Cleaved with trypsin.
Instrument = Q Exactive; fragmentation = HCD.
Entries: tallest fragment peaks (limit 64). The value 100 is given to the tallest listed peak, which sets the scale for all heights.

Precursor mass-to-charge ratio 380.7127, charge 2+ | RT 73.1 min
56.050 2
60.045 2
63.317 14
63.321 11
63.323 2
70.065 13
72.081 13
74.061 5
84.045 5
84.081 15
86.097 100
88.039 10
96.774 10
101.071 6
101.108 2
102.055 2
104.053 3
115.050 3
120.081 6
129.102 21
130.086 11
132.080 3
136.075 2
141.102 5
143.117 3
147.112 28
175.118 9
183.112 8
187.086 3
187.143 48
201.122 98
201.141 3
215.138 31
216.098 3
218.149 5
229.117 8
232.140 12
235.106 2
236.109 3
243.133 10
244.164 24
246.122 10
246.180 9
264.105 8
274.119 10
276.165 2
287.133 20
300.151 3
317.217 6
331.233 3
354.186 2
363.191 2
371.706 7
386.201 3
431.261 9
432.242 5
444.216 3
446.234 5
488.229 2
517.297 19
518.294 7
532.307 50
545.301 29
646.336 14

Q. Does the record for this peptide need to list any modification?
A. No, none.

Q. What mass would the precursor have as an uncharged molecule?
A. 759.411 Da, i.e. (m/z − 1.00728) × 2.

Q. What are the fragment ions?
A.
147.112 → y1
246.180 → y2
317.217 → y3
431.261 → y4
532.307 → y5
229.117 → b2
129.102 → y1-18
130.086 → y1-17
88.039 → a1
201.122 → a2
371.706 → precursor-18^2
187.143 → internal LT-28
215.138 → internal LT
216.098 → internal TN
287.133 → internal TNA
386.201 → internal TNAV
72.081 → immonium V
74.061 → immonium T
84.081 → immonium K-17
86.097 → immonium L/I
101.108 → immonium K

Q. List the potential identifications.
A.
  DLTNAVK (high, 98%)

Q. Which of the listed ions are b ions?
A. b2.

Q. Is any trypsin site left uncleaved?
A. None were missed.

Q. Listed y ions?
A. y1, y2, y3, y4 and y5.